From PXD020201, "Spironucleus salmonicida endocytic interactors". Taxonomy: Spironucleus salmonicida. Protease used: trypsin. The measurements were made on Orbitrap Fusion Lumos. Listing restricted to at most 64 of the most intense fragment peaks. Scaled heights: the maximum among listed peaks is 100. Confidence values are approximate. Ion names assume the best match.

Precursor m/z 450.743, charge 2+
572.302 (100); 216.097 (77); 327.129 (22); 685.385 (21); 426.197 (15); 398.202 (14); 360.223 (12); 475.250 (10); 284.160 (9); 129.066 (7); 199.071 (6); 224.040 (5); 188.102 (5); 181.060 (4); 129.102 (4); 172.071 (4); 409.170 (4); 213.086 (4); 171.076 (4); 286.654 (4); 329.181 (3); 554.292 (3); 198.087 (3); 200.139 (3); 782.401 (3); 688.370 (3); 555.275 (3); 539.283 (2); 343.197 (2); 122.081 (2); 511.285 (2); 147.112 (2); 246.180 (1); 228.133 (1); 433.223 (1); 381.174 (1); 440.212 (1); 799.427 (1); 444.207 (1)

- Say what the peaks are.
  129.102 (y1-18), 147.112 (y1), 188.102 (a2), 198.087 (b2-18), 199.071 (b2-17), 200.139 (internal NI-28), 213.086 (internal PD), 216.097 (b2), 228.133 (internal NI), 246.180 (y2), 286.654 (y5(2+)), 327.129 (internal PDN), 329.181 (b3), 343.197 (y6(2+)), 360.223 (y3), 426.197 (internal PDNV), 440.212 (internal NIPD), 475.250 (y4), 554.292 (y5-18), 555.275 (y5-17), 572.302 (y5), 685.385 (y6), 782.401 (y7-17), 799.427 (y7)

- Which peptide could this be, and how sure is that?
  TNIPDNVK (confidence 99%)

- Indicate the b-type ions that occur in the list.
  b2 and b3.

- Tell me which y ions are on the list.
  y1, y2, y3, y4, y5, y6 and y7.